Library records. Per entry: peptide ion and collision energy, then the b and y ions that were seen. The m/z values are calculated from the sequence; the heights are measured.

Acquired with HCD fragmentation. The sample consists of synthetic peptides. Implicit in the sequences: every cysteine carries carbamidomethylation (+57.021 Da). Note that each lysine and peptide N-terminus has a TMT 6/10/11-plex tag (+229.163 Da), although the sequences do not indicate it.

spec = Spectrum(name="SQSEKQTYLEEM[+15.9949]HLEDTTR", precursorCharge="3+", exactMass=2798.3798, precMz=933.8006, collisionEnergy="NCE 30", MZ=[175.119, 377.214, 492.241, 573.830, 624.353, 661.335, 705.885, 734.368, 762.427, 826.948, 871.427, 891.470, 964.987, 1212.094, 1276.547], RelativeIntensity=[40, 100, 40, 40, 60, 20, 80, 20, 80, 80, 60, 80, 20, 40, 20], assignment=["y1", "y3", "y4", "b6++", "b7++", "b4", "b8++", "y6", "b9++", "b10++", "y7", "b11++", "b12++", "b16++", "y10"])

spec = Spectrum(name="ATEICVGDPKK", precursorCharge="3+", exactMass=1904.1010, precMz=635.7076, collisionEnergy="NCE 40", MZ=[301.207, 376.276, 402.255, 415.797, 501.821, 531.298, 631.371, 644.382, 804.412, 830.586, 903.481, 960.502, 1002.635, 1075.529], RelativeIntensity=[11, 16, 6, 100, 1, 23, 2, 9, 7, 8, 2, 1, 2, 12], assignment=["b1", "y1", "b2", "y3++", "y5++", "b3", "y7++", "b4", "b5", "y3", "b6", "b7", "y5", "b8"])

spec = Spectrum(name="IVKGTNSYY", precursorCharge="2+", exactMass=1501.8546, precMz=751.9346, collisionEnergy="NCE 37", MZ=[182.081, 343.254, 345.145, 428.805, 442.323, 479.328, 536.350, 579.866, 661.398, 799.581, 856.602, 957.650, 1061.547, 1071.693, 1158.725, 1160.615], RelativeIntensity=[4, 70, 8, 13, 41, 25, 100, 97, 36, 8, 5, 4, 28, 8, 4, 36], assignment=["y1", "b1", "y2", "b4++", "b2", "b5++", "b6++", "b7++", "b8++", "b3", "b4", "b5", "y7", "b6", "b7", "y8"])

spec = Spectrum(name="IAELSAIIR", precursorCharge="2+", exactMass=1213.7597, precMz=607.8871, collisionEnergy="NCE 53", MZ=[175.119, 288.203, 343.254, 401.287, 414.291, 472.324, 543.334, 559.356, 656.418, 672.440, 743.450, 801.483, 814.487, 872.520], RelativeIntensity=[100, 13, 41, 4, 32, 5, 76, 5, 30, 8, 36, 2, 6, 4], assignment=["y1", "y2", "b1", "y3", "b2", "y4", "b3", "y5", "b4", "y6", "b5", "y7", "b6", "y8"])

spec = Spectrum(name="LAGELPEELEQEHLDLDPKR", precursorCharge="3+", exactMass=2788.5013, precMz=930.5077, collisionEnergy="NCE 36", MZ=[175.119, 315.218, 343.254, 372.732, 414.291, 429.274, 471.313, 486.787, 543.329, 600.355, 611.859, 629.430, 676.380, 713.440, 740.409, 744.457, 804.931, 852.936, 857.541, 861.473, 909.478, 925.994, 939.535, 966.991, 972.568, 1023.533, 1039.042, 1068.578, 1081.047, 1085.652, 1095.584, 1181.661, 1188.616, 1222.711, 1224.134, 1308.202, 1310.704, 1351.753, 1438.763, 1479.812, 1567.805, 1608.854, 1704.864, 1932.975], RelativeIntensity=[17, 71, 22, 1, 14, 15, 8, 2, 2, 42, 17, 100, 4, 52, 7, 5, 2, 9, 12, 6, 6, 4, 10, 10, 13, 1, 19, 22, 18, 11, 5, 8, 7, 8, 8, 4, 11, 4, 4, 2, 9, 1, 2, 1], assignment=["y1", "y3++", "b1", "y4++", "b2", "y5++", "b3", "y6++", "y7++", "b4", "y8++", "y3", "y9++", "b5", "y10++", "y4", "y11++", "b13++", "y5", "y12++", "b14++", "y13++", "b7", "b15++", "y6", "b16++", "y15++", "b8", "b17++", "y7", "y16++", "b9", "y18++", "y8", "y19++", "b19++", "b10", "y9", "b11", "y10", "b12", "y11", "b13", "b15"])

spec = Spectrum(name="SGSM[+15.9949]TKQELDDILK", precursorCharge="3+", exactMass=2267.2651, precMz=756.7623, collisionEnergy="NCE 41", MZ=[317.202, 374.224, 376.276, 461.256, 489.360, 533.802, 597.831, 602.444, 608.291, 662.353, 709.339, 717.471, 776.408, 780.474, 830.998, 832.498, 833.922, 945.582, 947.006, 976.542, 1074.624, 1202.683, 1893.004], RelativeIntensity=[23, 13, 100, 22, 54, 2, 2, 63, 2, 15, 1, 45, 1, 38, 7, 19, 6, 17, 2, 3, 11, 6, 4], assignment=["b1", "b2", "y1", "b3", "y2", "b6++", "b7++", "y3", "b4", "b8++", "b5", "y4", "b10++", "y9++", "y10++", "y5", "b11++", "y6", "b13++", "y13++", "y7", "y8", "b13"])

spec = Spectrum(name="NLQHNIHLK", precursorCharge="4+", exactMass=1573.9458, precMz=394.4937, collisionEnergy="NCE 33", MZ=[313.713, 330.873, 344.213, 361.711, 362.872, 376.276, 418.732, 427.276, 457.297, 475.274, 489.360, 495.806, 543.804, 585.356, 626.419, 722.415, 739.503, 836.458, 949.542], RelativeIntensity=[18, 7, 57, 18, 3, 100, 53, 9, 30, 12, 57, 24, 6, 27, 20, 3, 7, 3, 5], assignment=["y3++", "y6+++", "b1", "b4++", "b7+++", "y1", "b5++", "y5++", "b2", "b6++", "y2", "y6++", "b7++", "b3", "y3", "b4", "y4", "b5", "b6"])

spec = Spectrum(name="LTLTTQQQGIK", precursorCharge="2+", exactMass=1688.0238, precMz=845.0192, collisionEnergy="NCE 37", MZ=[343.254, 376.276, 444.302, 489.360, 546.381, 557.386, 658.434, 674.440, 759.481, 802.498, 887.540, 930.557, 1015.599, 1031.605, 1132.652, 1143.657, 1200.679, 1245.736, 1313.763, 1346.784], RelativeIntensity=[70, 100, 73, 19, 66, 50, 45, 39, 23, 26, 29, 19, 26, 27, 29, 18, 19, 15, 13, 25], assignment=["b1", "y1", "b2", "y2", "y3", "b3", "b4", "y4", "b5", "y5", "b6", "y6", "b7", "y7", "y8", "b8", "b9", "y9", "b10", "y10"])